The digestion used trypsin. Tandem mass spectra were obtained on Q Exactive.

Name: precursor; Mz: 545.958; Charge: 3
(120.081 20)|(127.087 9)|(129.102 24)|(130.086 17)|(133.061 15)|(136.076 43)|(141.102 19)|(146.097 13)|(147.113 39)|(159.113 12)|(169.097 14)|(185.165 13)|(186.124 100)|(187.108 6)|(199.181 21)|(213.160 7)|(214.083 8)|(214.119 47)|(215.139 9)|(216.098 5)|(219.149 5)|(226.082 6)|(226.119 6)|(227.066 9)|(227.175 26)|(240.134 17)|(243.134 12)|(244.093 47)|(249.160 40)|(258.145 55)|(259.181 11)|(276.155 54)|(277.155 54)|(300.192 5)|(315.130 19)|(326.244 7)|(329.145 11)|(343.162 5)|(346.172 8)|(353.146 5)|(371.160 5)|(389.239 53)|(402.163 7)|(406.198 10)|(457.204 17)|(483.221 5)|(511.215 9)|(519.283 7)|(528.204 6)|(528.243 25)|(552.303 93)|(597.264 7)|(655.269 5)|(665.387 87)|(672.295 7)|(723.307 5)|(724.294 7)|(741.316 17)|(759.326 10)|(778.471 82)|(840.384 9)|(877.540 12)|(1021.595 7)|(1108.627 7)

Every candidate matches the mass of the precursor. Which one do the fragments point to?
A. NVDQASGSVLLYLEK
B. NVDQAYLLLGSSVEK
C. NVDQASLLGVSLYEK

Which one? A, NVDQASGSVLLYLEK. How many b and y ions match? 15 for A, 7 for B and 9 for C.

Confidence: 99%
Explained peaks: 147.113 (y1), 276.155 (y2), 389.239 (y3), 552.303 (y4), 665.387 (y5), 778.471 (y6), 877.540 (y7), 1021.595 (y9), 1108.627 (y10), 214.119 (b2), 329.145 (b3), 457.204 (b4), 528.243 (b5), 672.295 (b7), 759.326 (b8), 129.102 (y1-H2O), 130.086 (y1-NH3), 258.145 (y2-H2O), 511.215 (b5-NH3), 597.264 (b6-H2O), 655.269 (b7-NH3), 741.316 (b8-H2O), 840.384 (b9-H2O), 186.124 (a2), 159.113 (int. SV-CO), 169.097 (int. SV-H2O), 185.165 (int. VL-CO), 187.108 (int. SV), 199.181 (int. LL-CO), 213.160 (int. VL), 215.139 (int. LE-CO), 216.098 (int. ASG), 227.175 (int. LL), 243.134 (int. LE), 244.093 (int. DQ), 249.160 (int. LY-CO), 277.155 (int. LY), 300.192 (int. SVL), 315.130 (int. DQA), 326.244 (int. VLL), 343.162 (int. VDQ), 402.163 (int. DQAS), 406.198 (int. YLE), 519.283 (int. LYLE), 136.076 (Y immonium)